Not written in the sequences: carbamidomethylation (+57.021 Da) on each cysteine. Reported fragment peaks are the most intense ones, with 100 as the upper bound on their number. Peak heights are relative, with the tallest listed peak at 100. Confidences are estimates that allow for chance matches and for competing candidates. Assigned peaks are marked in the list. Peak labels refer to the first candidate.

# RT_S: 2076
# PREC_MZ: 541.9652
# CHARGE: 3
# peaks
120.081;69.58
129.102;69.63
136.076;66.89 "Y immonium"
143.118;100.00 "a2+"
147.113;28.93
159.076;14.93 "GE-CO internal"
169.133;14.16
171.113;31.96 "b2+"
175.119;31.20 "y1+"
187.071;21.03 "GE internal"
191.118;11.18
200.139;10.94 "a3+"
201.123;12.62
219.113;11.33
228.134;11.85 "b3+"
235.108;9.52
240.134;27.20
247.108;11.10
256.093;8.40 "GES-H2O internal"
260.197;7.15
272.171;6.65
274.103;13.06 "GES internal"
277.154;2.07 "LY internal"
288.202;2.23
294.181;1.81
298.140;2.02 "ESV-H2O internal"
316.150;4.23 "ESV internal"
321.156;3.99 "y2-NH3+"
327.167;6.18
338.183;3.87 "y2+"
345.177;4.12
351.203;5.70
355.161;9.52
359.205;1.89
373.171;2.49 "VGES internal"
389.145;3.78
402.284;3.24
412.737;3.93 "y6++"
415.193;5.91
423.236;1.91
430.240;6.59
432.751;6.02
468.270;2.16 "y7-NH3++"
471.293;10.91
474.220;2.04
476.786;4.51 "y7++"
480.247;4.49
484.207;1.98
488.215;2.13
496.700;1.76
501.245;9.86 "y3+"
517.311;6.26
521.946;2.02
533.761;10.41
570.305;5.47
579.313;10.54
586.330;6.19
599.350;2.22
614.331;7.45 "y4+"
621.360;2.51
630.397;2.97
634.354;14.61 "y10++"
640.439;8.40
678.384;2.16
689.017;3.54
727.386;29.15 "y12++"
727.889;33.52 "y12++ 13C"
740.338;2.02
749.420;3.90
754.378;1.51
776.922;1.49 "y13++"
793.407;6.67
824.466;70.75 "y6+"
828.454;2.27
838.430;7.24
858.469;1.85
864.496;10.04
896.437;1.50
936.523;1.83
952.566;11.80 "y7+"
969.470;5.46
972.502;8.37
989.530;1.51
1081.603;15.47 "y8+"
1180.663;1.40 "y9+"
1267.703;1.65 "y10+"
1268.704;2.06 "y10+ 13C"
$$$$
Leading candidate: AVGESVEKPLLYYR
Conf.: 0.99
Mods: none; Share of listed intensity explained: 53%; Bond coverage: 12 of 13; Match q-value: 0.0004

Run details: The peptides result from digestion with trypsin. Measured on Q Exactive HF.